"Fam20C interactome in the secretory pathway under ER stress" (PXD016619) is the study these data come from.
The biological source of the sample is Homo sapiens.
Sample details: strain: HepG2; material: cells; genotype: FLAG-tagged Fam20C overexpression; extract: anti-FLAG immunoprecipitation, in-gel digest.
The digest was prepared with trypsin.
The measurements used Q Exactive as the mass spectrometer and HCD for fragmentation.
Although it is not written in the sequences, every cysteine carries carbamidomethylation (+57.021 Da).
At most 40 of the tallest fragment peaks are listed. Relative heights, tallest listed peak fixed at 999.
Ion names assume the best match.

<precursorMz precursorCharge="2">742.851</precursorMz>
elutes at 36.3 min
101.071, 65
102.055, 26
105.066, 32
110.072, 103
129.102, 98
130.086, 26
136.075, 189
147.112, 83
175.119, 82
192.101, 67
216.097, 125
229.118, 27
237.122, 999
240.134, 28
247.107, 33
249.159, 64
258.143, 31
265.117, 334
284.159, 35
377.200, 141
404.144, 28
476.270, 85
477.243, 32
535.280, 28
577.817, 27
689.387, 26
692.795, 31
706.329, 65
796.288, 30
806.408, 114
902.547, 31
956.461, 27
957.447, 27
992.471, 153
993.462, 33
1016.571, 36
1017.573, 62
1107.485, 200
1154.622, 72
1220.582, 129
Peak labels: y1 +K (147.112) | y3 +TE (377.200) | y4 +V (476.270) | y7 +GCI (806.408) | y9 +GE (992.471) | y10 +D (1107.485) | y11 +L (1220.582) | b2 +TY (265.117) | y1-H2O (129.102) | y1-NH3 (130.086) | y2-H2O (258.143) | b2-H2O (247.107) | a2 (237.122) | int LD (229.118) | immonium E (102.055) | immonium Y (136.075)
Proposed peptide: TYLDGEGCIVTEK - 99%
PTMs: only the fixed ones
Bonds covered: 7 of 12
Organism: Homo sapiens
Neutral mass: 1483.687 Da
Stretches of unproven order: T1-Y2, G5-E6, G7-I9, T11-E12